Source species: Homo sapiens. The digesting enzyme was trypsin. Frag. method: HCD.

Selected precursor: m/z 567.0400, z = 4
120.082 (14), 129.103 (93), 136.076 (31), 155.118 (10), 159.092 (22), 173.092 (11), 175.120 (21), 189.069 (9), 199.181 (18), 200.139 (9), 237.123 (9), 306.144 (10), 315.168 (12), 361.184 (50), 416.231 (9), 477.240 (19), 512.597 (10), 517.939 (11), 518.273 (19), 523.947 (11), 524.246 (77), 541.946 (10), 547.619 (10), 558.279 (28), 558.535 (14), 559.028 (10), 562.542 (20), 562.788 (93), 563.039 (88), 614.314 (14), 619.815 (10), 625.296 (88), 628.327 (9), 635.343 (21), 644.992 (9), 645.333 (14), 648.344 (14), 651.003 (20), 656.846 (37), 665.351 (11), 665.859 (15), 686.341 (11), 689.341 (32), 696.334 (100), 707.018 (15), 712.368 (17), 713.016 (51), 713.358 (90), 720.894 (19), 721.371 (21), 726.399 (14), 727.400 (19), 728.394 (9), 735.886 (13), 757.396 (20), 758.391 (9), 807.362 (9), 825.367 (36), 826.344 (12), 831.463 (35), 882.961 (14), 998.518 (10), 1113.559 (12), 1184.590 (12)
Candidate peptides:
#1 KADWALRWIGDKEATYGER	firm
Formula: C102H153N29O30
Calculated monoisotopic mass: 2264.1338 Da
Mass error: -1.3 ppm
Explained intensity: 56%
Bond coverage: 12 of 18
Organism: Homo sapiens
Precursor neutral mass: 2264.131 Da
Stretches of unproven order: A5-W8, I9-D11, G17-E18
Peaks accounted for: imm Y at 136.076; imm W at 159.092; internal AT at 173.092; y1 at 175.120; b2 at 200.139; b3 at 315.168; y3 at 361.184; y8(2+) at 477.240; b13(3+) at 523.947; y4 at 524.246; b14(3+) at 547.619; p-H2O(4+) at 562.542; p-NH3(4+) at 562.788; p-NH3(4+) M+1 at 563.039; y11(2+) at 619.815; y5 at 625.296; y16(3+) at 651.003; b11(2+) at 656.846; y17(3+) at 689.341; y6 at 696.334; y18(3+) at 713.016; b12(2+) at 720.894; y7-H2O at 807.362; y7 at 825.367; y15(2+) at 882.961